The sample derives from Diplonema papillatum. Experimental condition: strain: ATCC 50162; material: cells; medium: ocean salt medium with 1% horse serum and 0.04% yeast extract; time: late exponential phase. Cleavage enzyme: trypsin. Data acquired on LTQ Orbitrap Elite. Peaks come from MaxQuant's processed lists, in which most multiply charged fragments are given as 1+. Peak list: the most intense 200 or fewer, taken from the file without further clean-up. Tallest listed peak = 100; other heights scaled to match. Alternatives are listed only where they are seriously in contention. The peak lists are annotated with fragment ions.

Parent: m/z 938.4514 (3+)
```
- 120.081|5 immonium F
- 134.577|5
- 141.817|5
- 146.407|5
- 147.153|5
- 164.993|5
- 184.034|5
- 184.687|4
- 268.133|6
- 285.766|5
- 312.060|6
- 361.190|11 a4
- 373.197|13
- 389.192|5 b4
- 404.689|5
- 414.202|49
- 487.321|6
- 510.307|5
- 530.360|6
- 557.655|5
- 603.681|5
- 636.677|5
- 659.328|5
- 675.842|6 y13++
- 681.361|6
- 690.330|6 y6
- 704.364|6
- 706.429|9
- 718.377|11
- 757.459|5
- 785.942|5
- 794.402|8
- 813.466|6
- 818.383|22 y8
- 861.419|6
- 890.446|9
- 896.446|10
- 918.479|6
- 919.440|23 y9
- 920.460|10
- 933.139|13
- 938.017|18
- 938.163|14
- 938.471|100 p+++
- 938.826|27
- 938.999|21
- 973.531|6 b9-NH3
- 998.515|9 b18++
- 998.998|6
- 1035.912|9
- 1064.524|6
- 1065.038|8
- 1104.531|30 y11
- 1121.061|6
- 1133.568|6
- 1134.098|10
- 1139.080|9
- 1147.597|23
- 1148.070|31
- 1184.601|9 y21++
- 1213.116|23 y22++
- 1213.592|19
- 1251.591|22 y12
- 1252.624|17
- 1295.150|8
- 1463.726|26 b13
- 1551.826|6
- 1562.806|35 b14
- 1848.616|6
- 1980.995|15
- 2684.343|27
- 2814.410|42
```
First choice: AGPYGQIFRPDNFVFGQTGAGN[+0.9840]NWAK
Estimated confidence: uncertain
Alternatives: AGPYGQIFRPDNFVFGQTGAGNN[+0.9840]WAK, uncertain
Source protein: Tubulin beta chain (Btub, D9YM19) | Location: 71-96 | Measured neutral mass: 2812.332 Da